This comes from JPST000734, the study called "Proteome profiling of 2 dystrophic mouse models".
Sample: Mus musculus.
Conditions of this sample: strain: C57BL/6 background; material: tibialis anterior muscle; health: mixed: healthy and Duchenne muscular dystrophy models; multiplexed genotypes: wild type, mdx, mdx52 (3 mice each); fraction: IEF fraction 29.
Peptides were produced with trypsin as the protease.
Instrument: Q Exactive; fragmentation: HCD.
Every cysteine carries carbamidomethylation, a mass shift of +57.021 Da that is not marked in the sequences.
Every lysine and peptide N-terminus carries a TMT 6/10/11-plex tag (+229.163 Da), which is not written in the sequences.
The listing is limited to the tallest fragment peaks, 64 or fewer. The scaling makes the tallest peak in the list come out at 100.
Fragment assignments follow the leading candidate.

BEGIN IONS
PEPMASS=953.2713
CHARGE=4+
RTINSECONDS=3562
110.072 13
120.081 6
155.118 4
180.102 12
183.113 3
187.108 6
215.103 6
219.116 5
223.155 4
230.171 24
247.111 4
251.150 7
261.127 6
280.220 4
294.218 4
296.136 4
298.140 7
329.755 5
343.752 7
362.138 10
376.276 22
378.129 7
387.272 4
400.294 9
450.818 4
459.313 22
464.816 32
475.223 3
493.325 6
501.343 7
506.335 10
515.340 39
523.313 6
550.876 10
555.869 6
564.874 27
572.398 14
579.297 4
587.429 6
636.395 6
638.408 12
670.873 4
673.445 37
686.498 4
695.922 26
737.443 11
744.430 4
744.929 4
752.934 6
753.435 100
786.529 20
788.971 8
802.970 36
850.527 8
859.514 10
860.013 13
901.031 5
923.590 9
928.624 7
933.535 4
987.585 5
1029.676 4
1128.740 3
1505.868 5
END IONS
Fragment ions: 110.072: imm H, 120.081: imm F, 187.108: internal DV-CO, 215.103: internal DV, 219.116: internal M[Oxidation]V-CO, 223.155: internal HL-CO, 230.171: cleaved tag, 247.111: internal M[Oxidation]V, 251.150: internal HL, 261.127: internal IM[Oxidation], 294.218: b1 2+, 296.136: internal SAH, 343.752: b2 2+, 362.138: internal M[Oxidation]VD, 376.276: y1, 378.129: internal FDD, 400.294: b3 2+, 459.313: y2-CH4SO, 464.816: b4 2+, 475.223: internal DVIM[Oxidation], 506.335: b5-H2O 2+, 515.340: b5 2+, 523.313: y2, 555.869: b6-H2O 2+, 564.874: b6 2+, 572.398: y3-CH4SO, 587.429: b1, 636.395: y3, 638.408: b7 2+, 673.445: y4-CH4SO, 686.498: b2, 695.922: b8 2+, 737.443: y4, 744.430: b9-H2O 2+, 744.929: b9-NH3 2+, 753.435: b9 2+, 786.529: y5-CH4SO, 802.970: b10 2+, 850.527: y5, 859.514: b11 2+, 860.013: b11 2+ M+1, 923.590: y6-CH4SO, 928.624: b4, 987.585: y6, 1029.676: b5, 1128.740: b6, 1505.868: b9
Best match: KVLETVFDDVIM[Oxidation]VDVLDSGDSAHLTLM[Oxidation]K [near certain, 99%]
Chemical formula: C160[13C]12H284N35[15N]3O53S2 | Explained intensity: 87% | Cleavages seen: 17 of 27 | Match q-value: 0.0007 | Protein match: Glycogenin-1 (Gyg1, Q9R062) | Taxon: Mus musculus | Observed mass: 3809.056 Da | Residues whose order the peaks leave open: M12-A22